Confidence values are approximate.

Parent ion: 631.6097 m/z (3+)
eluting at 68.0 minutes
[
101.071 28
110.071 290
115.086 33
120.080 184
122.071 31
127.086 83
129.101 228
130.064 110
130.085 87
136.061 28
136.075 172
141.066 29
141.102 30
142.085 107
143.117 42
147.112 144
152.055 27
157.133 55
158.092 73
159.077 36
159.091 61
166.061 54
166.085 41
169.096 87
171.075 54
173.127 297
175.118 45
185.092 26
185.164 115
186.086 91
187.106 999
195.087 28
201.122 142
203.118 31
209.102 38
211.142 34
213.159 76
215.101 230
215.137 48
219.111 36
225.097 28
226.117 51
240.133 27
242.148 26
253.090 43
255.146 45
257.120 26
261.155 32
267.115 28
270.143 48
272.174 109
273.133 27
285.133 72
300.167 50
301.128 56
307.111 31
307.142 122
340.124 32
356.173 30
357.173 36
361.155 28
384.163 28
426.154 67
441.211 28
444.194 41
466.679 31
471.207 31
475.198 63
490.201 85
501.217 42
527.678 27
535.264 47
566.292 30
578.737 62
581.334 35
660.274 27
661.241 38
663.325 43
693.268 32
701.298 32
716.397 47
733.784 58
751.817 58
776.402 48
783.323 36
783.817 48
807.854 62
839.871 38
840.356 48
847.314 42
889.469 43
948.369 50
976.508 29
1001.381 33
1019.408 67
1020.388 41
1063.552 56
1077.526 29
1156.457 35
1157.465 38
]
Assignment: DVLVM[Oxidation]YHATWC[Carbamidomethyl]GHC[Carbamidomethyl]K
Confidence: secure
Competing matches: none
PTMs: oxidation on M5, carbamidomethylation on C11 and carbamidomethylation on C14
Chemical formula: C82H121N23O23S3
Calculated mass: 1891.8168 Da
Precursor error: -5.0 ppm
Share of listed intensity explained: 42%
From protein: Protein disulfide-isomerase (DASC09_022380, A0AAV5QJF6)
Observed mass: 1891.807 Da
Order not shown by the fragments: D1-V2
Fragment annotation: 147.112 -> y1 | 307.142 -> y2 | 444.194 -> y3 | 501.217 -> y4 | 661.241 -> y5 | 847.314 -> y6 | 948.369 -> y7 | 1019.408 -> y8 | 1156.457 -> y9 | 578.737 -> y9++ | 660.274 -> y10++ | 733.784 -> y11++ | 783.323 -> y12++ | 839.871 -> y13++ | 215.101 -> b2 | 129.101 -> y1-H2O | 130.085 -> y1-NH3 | 1001.381 -> y8-H2O | 187.106 -> a2 | 110.071 -> imm H | 136.075 -> imm Y | 159.091 -> imm W | 1157.465 -> y9 isotope

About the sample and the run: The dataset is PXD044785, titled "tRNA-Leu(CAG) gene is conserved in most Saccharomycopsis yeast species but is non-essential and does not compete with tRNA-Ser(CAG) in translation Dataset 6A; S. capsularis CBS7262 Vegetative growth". The origin of the sample is Saccharomycopsis capsularis. Experimental condition: strain: CBS7262; material: cells; time: vegetative growth, 3 days; medium: YPD agar. The proteins were cleaved with trypsin. Fragmentation: HCD; instrument: Q Exactive.